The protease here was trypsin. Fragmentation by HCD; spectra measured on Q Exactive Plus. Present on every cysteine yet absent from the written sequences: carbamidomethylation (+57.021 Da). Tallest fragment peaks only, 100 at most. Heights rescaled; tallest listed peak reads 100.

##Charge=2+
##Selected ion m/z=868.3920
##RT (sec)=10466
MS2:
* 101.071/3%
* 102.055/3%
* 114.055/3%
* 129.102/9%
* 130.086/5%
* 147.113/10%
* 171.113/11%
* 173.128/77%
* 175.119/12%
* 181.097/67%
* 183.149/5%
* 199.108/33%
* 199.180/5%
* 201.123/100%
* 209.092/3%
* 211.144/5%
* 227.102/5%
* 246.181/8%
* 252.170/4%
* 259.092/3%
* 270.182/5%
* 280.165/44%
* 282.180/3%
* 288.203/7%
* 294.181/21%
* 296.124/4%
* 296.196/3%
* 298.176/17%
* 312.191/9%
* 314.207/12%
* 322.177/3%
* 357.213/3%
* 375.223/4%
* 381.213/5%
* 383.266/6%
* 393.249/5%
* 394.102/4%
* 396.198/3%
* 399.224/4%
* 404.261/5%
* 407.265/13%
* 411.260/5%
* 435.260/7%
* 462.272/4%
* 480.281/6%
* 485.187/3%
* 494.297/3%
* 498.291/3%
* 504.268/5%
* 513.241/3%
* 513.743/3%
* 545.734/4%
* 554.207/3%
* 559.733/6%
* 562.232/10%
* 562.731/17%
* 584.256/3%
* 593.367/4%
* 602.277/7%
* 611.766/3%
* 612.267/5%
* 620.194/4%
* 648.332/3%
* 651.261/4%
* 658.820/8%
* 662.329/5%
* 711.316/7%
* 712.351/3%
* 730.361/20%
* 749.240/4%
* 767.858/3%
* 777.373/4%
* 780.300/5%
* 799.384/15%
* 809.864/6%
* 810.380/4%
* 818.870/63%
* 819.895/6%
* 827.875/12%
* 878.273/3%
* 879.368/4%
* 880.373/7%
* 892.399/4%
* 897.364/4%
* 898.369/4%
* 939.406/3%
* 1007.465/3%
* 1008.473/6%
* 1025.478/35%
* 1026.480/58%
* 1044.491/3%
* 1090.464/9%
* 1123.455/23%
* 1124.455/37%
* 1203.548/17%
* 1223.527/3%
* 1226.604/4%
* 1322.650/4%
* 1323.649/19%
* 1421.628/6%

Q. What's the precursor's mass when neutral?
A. First m/z − 1.00728, then × 2: 1734.769 Da.

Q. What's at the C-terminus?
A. Arginine, i.e. R.

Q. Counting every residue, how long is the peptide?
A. The peptide is 14 residues long.

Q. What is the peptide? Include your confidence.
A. (pyro)-QPLLLS(ph)EDEEDTKR
Chance of being right: 99%
Other possibilities: n/a

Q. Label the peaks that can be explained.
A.
175.12: y1
404.26: y3
648.33: y5
777.37: y6
892.40: y7
651.26: y10++
209.09: b2
322.18: b3
435.26: b4
1090.46: y9-H3PO4
545.73: y9-H3PO4++
1203.55: y10-H3PO4
602.28: y10-H3PO4++
658.82: y11-H3PO4++
181.10: a2
294.18: a3
407.27: a4
101.07: immonium Q
102.06: immonium E

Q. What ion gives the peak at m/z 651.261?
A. m/z 651.261 = y10++; the last 10 residues (LSEDEEDTKR), charge 2+.

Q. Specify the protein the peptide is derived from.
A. Eukaryotic translation initiation factor 3 subunit C-like protein (EIF3CL, B5ME19), residues 34 to 47; it is shared, with other genes numbering 1.